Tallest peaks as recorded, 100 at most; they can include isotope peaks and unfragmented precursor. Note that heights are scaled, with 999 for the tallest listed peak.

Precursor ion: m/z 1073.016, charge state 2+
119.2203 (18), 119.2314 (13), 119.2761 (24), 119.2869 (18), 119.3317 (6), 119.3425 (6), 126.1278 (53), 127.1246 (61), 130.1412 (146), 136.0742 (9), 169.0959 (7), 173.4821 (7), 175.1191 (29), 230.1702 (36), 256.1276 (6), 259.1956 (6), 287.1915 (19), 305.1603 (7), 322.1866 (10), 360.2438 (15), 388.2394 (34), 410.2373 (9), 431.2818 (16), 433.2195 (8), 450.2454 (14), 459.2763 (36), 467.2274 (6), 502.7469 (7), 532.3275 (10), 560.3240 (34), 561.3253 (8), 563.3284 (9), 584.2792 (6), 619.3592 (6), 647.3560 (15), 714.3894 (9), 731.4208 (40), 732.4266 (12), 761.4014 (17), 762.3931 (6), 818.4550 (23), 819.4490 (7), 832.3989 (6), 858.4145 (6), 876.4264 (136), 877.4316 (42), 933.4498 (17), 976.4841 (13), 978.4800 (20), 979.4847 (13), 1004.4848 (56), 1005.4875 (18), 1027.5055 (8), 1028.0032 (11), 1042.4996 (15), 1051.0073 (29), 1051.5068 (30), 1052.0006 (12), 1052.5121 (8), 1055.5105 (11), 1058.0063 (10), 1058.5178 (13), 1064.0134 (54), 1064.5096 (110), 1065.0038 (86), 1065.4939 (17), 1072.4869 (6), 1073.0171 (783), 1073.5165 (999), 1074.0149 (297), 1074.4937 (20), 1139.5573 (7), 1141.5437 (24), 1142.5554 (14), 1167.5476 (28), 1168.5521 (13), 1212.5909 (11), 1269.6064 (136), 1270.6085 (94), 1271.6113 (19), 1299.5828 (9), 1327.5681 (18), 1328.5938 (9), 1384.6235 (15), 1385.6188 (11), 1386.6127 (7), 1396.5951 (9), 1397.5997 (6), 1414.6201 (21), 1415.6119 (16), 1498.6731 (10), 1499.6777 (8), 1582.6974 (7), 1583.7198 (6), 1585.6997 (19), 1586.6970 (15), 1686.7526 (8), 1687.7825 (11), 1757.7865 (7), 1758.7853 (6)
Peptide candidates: {"(+229.16)-GTATSNDGAYC(+57.02)SPALQFR": 0.99}
Theoretical neutral mass: 2144.0160 Da
Backbone bonds with an ion: 16 of 17
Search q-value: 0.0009
Observed mass: 2144.017 Da
Order not shown by the fragments: P13-A14
Fragment annotation: 126.13 = tag reporter; 127.12 = tag reporter; 130.14 = tag reporter; 136.07 = imm. Y; 169.10 = int PA; 175.12 = y1; 230.17 = cleaved tag; 256.13 = int SPA; 259.20 = a1; 287.19 = b1; 305.16 = y2-17; 322.19 = y2; 360.24 = a2; 388.24 = b2; 410.24 = int PALQ; 431.28 = a3; 433.22 = y3-17; 450.25 = y3; 459.28 = b3; 532.33 = a4; 560.32 = b4; 561.33 = b4 iso1; 563.33 = y4; 619.36 = a5; 647.36 = b5; 714.39 = y6-17; 731.42 = y6; 732.43 = y6 iso1; 761.40 = b6; 818.46 = y7; 858.41 = b7-18; 876.43 = b7; 877.43 = b7 iso1; 933.45 = b8; 976.48 = a9; 978.48 = y8; 979.48 = y8 iso1; 1004.48 = b9; 1005.49 = b9 iso1; 1064.01 = parent-18^2+; 1064.51 = parent-17^2+; 1065.00 = parent-17^2+ iso1; 1073.02 = parent^2+; 1073.52 = parent^2+ iso1; 1074.01 = parent^2+ iso2; 1139.56 = a10; 1141.54 = y9; 1142.56 = y9 iso1; 1167.55 = b10; 1168.55 = b10 iso1; 1212.59 = y10; 1269.61 = y11; 1270.61 = y11 iso1; 1271.61 = y11 iso2; 1299.58 = a11; 1327.57 = b11; 1384.62 = y12; 1385.62 = y12 iso1; 1386.61 = a12; 1396.60 = b12-18; 1397.60 = b12-18 iso1; 1414.62 = b12; 1415.61 = b12 iso1; 1498.67 = y13; 1499.68 = y13 iso1; 1582.70 = b14; 1585.70 = y14; 1586.70 = y14 iso1; 1686.75 = y15; 1757.79 = y16; 1758.79 = y16 iso1

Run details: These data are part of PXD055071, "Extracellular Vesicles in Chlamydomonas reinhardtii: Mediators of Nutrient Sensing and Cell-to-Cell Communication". Source organism: Chlamydomonas reinhardtii. Experimental condition: material: extracellular vesicles from culture medium. Digestion: trypsin. Acquired on Orbitrap Fusion with HCD.